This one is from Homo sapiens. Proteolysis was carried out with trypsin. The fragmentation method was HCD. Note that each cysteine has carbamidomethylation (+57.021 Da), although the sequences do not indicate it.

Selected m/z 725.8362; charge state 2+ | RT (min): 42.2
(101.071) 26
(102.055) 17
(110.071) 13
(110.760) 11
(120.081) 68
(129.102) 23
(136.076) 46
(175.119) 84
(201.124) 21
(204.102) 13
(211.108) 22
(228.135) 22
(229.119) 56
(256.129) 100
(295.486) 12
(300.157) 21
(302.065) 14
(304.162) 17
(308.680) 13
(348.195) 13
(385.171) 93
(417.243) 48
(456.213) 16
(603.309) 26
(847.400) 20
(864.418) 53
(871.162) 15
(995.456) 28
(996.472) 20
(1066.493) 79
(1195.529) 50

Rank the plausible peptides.
1. [+42.0106]-NVEAMNFADIER [0.99]

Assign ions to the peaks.
102.055 is imm E, 120.081 is imm F, 175.119 is y1+, 201.124 is internal-VE-CO, 211.108 is internal-VE-H2O, 228.135 is a2+, 229.119 is internal-VE, 256.129 is b2+, 300.157 is internal-VEA, 304.162 is y2+, 385.171 is b3+, 417.243 is y3+, 456.213 is b4+, 603.309 is y5+, 847.400 is y7-NH3+, 864.418 is y7+, 995.456 is y8+, 1066.493 is y9+, 1195.529 is y10+

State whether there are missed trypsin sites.
None were missed.

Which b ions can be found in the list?
b2, b3 and b4.

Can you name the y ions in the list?
y1, y2, y3, y5, y7, y8, y9 and y10.